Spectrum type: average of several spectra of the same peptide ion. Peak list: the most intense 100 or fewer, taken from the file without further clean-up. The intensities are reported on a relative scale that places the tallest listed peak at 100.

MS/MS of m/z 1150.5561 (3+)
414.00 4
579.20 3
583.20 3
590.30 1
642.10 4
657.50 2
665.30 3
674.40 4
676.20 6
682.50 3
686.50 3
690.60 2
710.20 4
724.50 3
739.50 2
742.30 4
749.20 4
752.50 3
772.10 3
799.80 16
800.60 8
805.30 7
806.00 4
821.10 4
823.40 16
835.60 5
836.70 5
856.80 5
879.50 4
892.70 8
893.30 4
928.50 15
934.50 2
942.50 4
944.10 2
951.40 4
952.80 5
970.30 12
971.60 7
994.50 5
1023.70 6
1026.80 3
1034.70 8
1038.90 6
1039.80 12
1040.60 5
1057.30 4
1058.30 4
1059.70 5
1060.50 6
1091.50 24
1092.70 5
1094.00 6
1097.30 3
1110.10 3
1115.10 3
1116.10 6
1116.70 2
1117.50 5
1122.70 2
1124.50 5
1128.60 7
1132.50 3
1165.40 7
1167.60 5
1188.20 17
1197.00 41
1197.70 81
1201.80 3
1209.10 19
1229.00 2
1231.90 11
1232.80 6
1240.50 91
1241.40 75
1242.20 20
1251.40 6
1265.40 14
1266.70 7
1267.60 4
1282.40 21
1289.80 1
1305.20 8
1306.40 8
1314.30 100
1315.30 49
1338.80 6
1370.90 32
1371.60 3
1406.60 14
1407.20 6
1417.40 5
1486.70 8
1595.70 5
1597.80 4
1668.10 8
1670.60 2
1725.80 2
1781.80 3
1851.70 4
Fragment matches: 676.20: y(6)-NH3 | 710.20: b(6) | 799.80: y(15)^2+ | 805.30: b(7)-H2O | 823.40: b(7) | 835.60: y(16)^2+ | 892.70: y(17)^2+ | 970.30: b(8) | 1057.30: b(9) | 1091.50: y(22)^2+ | 1097.30: y(10) | 1188.20: y(24)-H2O^2+ | 1197.00: y(24)^2+ | 1231.90: y(25)-H2O^2+ or y(25)-NH3^2+ | 1240.50: y(25)^2+ | 1251.40: b(11)-H2O | 1265.40: y(12) | 1314.30: y(26)^2+ | 1370.90: y(27)^2+ | 1406.60: y(28)^2+ | 1595.70: b(15) | 1851.70: b(18)
Peptide: LDYSC(+57.02)ALFSPDGGLVANAPHVPAM(+15.99)LGSM(+15.99)QTAVK
Confidence in the match: fairly confident
Chemical formula: C150H237N39O48S3
Theoretical neutral mass: 3448.6465 Da
Cleavages seen: 12 of 32
Species: Schizosaccharomyces pombe
Residues whose order the peaks leave open: L1-C5, P10-D11, G12-V15, P19-V21, P22-A23, M24-K33

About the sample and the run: The analysed material came from Schizosaccharomyces pombe. The fragmentation method was CID. Low-resolution MS/MS; allow 0.5 m/z on fragment masses.